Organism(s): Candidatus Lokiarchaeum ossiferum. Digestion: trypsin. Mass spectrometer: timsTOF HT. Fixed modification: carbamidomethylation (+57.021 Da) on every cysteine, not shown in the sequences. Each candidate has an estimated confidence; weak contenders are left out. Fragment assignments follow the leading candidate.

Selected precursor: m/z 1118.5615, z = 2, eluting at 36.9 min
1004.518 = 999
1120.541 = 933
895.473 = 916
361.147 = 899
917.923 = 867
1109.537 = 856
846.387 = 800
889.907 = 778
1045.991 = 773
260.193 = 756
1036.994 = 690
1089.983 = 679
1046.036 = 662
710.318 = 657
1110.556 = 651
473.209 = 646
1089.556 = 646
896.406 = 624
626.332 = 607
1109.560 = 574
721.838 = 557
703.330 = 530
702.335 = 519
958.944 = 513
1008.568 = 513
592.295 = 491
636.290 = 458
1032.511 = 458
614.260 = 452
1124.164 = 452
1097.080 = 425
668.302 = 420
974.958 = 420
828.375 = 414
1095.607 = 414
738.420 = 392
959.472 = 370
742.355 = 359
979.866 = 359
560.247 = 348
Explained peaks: y2 +LK = 260.193; y8 = 895.473; y9 +L = 1008.568; y10 +S = 1095.607; b6 = 560.247; b8 +AA = 702.335; b10 +GS = 846.387; y20-18^2 = 959.472; b7-17 = 614.260; b10-18 = 828.375; b22-17^2 = 1036.994; prec-18^2 = 1109.560
ID: TQAGMAAAGSHTGSLASNYTVLK, high
Modified residues: none; Chemical formula: C94H154N28O33S; Calculated mass: 2235.0954 Da; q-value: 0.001; Observed mass: 2235.108 Da; Residues whose order the peaks leave open: T1-A6, G9-S10, H11-G13, A16-V21, L22-K23